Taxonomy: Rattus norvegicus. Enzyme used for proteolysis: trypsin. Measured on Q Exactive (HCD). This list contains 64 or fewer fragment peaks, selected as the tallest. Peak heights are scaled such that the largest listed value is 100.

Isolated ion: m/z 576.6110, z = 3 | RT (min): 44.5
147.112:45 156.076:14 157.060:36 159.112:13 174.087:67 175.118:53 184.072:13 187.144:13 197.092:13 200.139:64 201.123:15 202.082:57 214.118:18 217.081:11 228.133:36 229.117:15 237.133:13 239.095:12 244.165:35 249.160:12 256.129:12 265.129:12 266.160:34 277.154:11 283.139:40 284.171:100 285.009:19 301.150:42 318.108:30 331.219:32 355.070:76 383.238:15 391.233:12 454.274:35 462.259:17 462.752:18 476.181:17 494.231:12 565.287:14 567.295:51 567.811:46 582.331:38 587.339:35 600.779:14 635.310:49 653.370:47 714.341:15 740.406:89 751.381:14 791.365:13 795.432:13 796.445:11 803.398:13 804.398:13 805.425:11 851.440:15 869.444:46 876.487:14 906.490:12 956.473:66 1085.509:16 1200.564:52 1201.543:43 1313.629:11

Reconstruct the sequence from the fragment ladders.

The precursor has m/z 576.6110 and charge 3+, which gives a neutral mass of 1726.811 Da.

Reading the y ions from the C-terminus, with water plus a proton (19.018) as the start:
y1 147.112: +128.094 = K
y2 284.171: +137.059 = H
y3 383.238: +99.067 = V
y4 454.274: +71.036 = A
y5 582.331: +128.057 = Q
y6 653.370: +71.039 = A
y7 740.406: +87.036 = S
y8 869.444: +129.038 = E
y9 956.473: +87.029 = S
y10 1085.509: +129.036 = E
y12 1313.629: +228.120 = a gap consistent with D + L/I, or E + V
Difference between MH+ and the last y ion: 414.19 = a gap (residues unknown)

b ions read from the N-terminal end; the starting point is a proton (1.007):
b2 202.082: +201.075 = a gap consistent with N + S
b3 301.150: +99.068 = V

Joining the ladders at b 301.150 and y 1313.629: 114.05 = N

Sequence with mass gaps: (201.075 Da)VN(228.120 Da)ESESAQAVHK.

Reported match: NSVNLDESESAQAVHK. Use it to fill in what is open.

The gap of 201.075 is NS, calculated 201.075.
The gap of 228.120 is LD, calculated 228.111.
The peptide's calculated mass is 1726.812 Da.

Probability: 99%
Annotation: 147.112 [y1] | 174.087 [a2] | 184.072 [b2-H2O] | 200.139 [internal NL-CO] | 201.123 [internal LD-CO] | 202.082 [b2] | 214.118 [internal VN] | 217.081 [internal ES] | 228.133 [internal NL] | 229.117 [internal LD] | 237.133 [internal VH] | 266.160 [y2-H2O] | 283.139 [b3-H2O] | 284.171 [y2] | 301.150 [b3] | 383.238 [y3] | 454.274 [y4] | 582.331 [y5] | 600.779 [y11(2+)] | 653.370 [y6] | 714.341 [y13(2+)] | 740.406 [y7] | 791.365 [b15(2+)] | 851.440 [y8-H2O] | 869.444 [y8] | 956.473 [y9] | 1085.509 [y10] | 1313.629 [y12]